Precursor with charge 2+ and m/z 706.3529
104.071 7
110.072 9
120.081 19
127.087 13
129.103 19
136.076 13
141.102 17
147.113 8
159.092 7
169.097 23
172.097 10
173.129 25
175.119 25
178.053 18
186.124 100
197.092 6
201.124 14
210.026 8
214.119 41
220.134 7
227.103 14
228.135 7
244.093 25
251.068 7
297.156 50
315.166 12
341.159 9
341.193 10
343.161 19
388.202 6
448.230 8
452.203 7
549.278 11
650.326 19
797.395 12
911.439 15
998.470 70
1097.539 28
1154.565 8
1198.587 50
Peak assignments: 120.081: imm. F, 159.092: imm. W, 173.129: internal VT-CO, 175.119: y1, 186.124: a2, 197.092: b2-NH3, 201.124: internal VT, 214.119: b2, 297.156: b3-H2O, 315.166: b3, 448.230: y3, 549.278: y4, 650.326: y5, 797.395: y6, 911.439: y7, 998.470: y8, 1097.539: y9, 1198.587: y10
Peptide: NVTVSNFTTSWR
ID confidence: 99%
Other candidates: none
PTMs: none
Elemental formula: C62H94N18O20
Theoretical neutral mass: 1410.6892 Da
Bond coverage: 9 of 11
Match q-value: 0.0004

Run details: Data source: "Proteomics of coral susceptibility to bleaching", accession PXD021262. The sample: organism: Montipora capitata; material: coral tissue and skeletal matrix. The sample was digested using trypsin. MS2 spectra: HCD, acquired on Q Exactive.